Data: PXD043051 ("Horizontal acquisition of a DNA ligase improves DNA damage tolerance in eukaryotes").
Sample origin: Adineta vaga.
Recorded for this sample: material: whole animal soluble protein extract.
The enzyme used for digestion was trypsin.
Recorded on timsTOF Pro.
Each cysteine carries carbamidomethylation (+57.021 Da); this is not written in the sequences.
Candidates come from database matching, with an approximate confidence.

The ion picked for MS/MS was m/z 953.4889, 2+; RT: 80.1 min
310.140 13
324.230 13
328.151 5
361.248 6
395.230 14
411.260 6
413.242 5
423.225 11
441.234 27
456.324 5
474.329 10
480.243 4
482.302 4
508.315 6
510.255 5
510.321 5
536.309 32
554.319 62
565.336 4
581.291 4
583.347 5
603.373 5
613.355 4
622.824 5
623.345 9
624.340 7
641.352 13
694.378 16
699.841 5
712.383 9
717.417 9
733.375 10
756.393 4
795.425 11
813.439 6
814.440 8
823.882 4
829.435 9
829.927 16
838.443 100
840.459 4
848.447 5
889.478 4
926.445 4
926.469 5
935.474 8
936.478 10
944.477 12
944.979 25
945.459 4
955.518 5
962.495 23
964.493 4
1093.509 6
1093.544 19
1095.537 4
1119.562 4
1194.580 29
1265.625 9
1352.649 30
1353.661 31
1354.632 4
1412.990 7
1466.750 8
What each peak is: 310.14 b3-18 | 324.23 int(PLL) | 328.15 b3 | 361.25 y3 | 411.26 int(PLLS) | 413.24 a4 | 423.23 b4-18 | 441.23 b4 | 456.32 y4-18 | 474.33 y4 | 536.31 b5-18 | 554.32 b5 | 583.35 int(PLLSAT) | 603.37 y5 | 613.36 a6 | 623.35 b6-18 | 641.35 b6 | 694.38 b7-18 | 712.38 b7 | 717.42 y6 | 733.38 y13^2 | 795.43 b8-18 | 813.44 b8 | 829.44 y15-18^2 | 829.93 y15-17^2 | 838.44 y15^2 | 848.45 y7 | 926.47 b9-18 | 944.48 b9 | 944.98 p-17^2 | 945.46 y8-17 | 962.50 y8 | 1093.54 y9 | 1194.58 y10 | 1265.63 y11 | 1352.65 y12 | 1353.66 y12 iso1
Candidate peptides:
* ETPLLSATMNMNELTLK | 99%
Formula: C81H140N20O28S2 | Cleavages seen: 13 of 16 | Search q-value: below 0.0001 | Measured neutral mass: 1904.963 Da